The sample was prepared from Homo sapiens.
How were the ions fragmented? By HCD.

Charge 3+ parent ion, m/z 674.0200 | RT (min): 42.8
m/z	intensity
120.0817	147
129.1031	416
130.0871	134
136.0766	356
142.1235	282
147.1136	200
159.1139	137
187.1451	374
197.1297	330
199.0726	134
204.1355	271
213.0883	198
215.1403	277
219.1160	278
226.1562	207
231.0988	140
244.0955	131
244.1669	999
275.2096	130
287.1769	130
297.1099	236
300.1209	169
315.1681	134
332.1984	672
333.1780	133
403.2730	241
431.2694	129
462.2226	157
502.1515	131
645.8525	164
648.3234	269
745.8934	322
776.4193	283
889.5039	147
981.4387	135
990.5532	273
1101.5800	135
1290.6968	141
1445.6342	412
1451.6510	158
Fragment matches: 187.1451 -> a2; 197.1297 -> b2-H2O; 215.1403 -> b2; 645.8525 -> y12++; 648.3234 -> y6; 745.8934 -> y14++; 776.4193 -> y7; 889.5039 -> y8; 990.5532 -> y9; 1101.5800 -> y10-NH3; 1290.6968 -> y12
Call: ITESVAETAQTIKKSVEEG
Confidence: highly likely
Also possible: none
Calculated mass: 2019.0372 Da
Precursor error: +0.5 ppm
Cleavages seen: 7 of 18
Source protein: Synapse-associated protein 1 (SYAP1, Q96A49)
Location: 72-90
Protein's organism: Homo sapiens
Measured neutral mass: 2019.038 Da
Order not fixed by the main ion series: I1-T2, E3-V5, A6-E7, T8-Q10, K14-G19